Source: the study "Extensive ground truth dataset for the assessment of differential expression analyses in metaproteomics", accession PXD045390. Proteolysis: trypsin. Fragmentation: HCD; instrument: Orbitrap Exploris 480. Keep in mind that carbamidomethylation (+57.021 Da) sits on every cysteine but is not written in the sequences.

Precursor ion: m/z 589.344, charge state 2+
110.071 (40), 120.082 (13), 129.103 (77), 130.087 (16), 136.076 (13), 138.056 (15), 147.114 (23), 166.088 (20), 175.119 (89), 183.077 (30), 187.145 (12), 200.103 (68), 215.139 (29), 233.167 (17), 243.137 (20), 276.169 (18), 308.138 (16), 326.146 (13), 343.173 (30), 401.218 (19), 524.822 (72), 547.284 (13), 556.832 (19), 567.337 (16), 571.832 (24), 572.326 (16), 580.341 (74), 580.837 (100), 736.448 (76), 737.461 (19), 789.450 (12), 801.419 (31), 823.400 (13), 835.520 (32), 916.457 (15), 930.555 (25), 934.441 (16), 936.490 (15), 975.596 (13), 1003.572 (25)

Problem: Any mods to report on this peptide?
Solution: None.

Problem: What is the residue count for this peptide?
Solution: It has 10 residues.

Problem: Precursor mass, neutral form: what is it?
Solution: By the relation M = (m/z − 1.00728) × 2, M is 1176.673 Da.

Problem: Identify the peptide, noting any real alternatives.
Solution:
#1 EGRVPLHTLR [firm]

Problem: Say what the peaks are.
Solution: 175.12: y(1), 736.45: y(6), 835.52: y(7), 524.82: y(9) 2+, 343.17: b(3), 1003.57: b(9), 326.15: b(3)-NH3, 580.34: parent-H2O 2+, 580.84: parent-NH3 2+, 187.15: int. TL-CO, 215.14: int. TL, 110.07: Imm-H

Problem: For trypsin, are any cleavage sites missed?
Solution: No cut occurred after R3, so the count is 1.